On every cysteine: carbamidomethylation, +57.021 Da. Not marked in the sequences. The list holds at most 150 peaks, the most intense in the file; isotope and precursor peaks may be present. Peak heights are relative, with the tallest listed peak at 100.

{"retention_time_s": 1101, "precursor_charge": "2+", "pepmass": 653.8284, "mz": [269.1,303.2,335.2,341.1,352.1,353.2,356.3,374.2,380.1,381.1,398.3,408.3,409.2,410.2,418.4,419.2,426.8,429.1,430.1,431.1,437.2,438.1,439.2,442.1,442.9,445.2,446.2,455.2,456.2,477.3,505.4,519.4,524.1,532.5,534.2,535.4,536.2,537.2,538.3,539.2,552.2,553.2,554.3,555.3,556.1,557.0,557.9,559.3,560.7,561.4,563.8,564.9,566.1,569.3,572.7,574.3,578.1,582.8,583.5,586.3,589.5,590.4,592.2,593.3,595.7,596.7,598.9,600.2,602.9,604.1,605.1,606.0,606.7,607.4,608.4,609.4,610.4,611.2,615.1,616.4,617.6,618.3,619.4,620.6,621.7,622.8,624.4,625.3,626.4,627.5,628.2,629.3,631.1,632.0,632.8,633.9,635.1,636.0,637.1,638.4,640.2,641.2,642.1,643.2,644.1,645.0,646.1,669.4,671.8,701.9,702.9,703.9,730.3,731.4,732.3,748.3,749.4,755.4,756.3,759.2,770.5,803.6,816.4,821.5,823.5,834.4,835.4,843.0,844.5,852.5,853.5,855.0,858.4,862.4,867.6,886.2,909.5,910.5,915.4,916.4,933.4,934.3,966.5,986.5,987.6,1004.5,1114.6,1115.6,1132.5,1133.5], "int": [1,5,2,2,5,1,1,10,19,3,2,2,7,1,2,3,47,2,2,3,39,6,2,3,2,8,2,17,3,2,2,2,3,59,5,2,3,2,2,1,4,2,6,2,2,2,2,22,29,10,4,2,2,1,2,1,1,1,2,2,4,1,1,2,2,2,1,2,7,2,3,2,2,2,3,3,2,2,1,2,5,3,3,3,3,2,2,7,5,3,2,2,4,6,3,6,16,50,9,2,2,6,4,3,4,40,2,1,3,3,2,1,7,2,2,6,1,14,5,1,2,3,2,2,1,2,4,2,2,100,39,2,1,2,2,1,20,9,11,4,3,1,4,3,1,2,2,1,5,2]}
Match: EGGPGGPPVNAAQR
Assignment confidence: near certain
Mods: none | Formula: C54H87N19O19 | Theoretical neutral mass: 1305.6426 Da | Precursor mass error: -0.2 ppm | Explained intensity: 63% | Bonds covered: 11 of 13 | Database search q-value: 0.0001 | Organism: Chlamydomonas reinhardtii | Residues the ladder does not order: E1-G2, P8-V9
Peak labels:
y2 303.2
y3 374.2
y4 445.2
y5 559.3
y7 755.4
y8 852.5
y8^2 426.8
y9 909.5
y10 966.5
y11^2 532.5
y12^2 560.7
b4 341.1
b6 455.2
b7 552.2
b9 748.3
b10 862.4
b11 933.4
b12 1004.5
b13 1132.5
y8-NH3 835.4
b5-H2O 380.1
b6-H2O 437.2
b7-H2O 534.2
b9-H2O 730.3
b10-H2O 844.5
b11-H2O 915.4
b12-H2O 986.5
b13-H2O 1114.6
p-H2O^2 645.0
b5-H2O iso1 381.1
b6-H2O iso1 438.1
y4 iso1 446.2
b6 iso1 456.2
b7-H2O iso1 535.4
b7 iso1 553.2
b9-H2O iso1 731.4
b9 iso1 749.4
y7 iso1 756.3
y8 iso1 853.5
y9 iso1 910.5
b11 iso1 934.3
b12-H2O iso1 987.6
b13-H2O iso1 1115.6
b13 iso1 1133.5

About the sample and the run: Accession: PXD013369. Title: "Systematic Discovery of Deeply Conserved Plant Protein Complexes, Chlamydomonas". This one is from Chlamydomonas reinhardtii. Conditions of this sample: run type: fraction series; material: whole cells; fraction: 50. Proteins were subjected to digestion with trypsin. Peptide fragmentation: CID. Low-resolution MS/MS; allow 0.5 m/z on fragment masses.